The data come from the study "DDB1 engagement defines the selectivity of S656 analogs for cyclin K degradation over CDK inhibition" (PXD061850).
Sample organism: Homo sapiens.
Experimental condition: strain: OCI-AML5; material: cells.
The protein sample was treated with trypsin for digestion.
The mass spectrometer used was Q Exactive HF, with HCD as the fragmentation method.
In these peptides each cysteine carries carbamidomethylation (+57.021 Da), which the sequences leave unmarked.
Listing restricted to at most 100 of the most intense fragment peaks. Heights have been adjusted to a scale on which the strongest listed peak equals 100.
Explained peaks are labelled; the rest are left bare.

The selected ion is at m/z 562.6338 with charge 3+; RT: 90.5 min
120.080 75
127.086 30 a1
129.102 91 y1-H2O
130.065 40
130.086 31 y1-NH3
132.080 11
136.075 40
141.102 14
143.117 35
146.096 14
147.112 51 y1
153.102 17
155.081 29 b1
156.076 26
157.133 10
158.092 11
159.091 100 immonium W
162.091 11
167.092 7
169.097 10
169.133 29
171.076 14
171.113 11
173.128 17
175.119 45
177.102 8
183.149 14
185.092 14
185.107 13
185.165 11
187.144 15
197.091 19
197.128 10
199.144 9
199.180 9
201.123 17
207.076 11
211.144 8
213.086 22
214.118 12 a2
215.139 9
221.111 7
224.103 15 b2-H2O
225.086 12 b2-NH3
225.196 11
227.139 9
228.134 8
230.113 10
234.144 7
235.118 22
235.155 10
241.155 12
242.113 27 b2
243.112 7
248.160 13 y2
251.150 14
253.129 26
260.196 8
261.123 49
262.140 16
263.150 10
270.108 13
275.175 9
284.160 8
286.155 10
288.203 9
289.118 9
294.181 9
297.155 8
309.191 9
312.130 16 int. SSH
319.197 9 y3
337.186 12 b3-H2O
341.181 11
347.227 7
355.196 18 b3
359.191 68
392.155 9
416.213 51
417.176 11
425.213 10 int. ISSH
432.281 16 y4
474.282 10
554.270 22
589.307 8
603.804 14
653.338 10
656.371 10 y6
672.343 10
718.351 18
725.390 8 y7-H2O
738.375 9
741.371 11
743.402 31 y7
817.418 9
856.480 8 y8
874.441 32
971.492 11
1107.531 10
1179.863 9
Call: [Delta:H(2)C(2)]-QSIWTSTISSHLATK - 90%
Monoisotopic mass: 1684.8784 Da
Explained intensity: 30%
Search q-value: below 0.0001
Source protein: Dihydropteridine reductase (QDPR, P09417)
Residues: 110-124
Species: Homo sapiens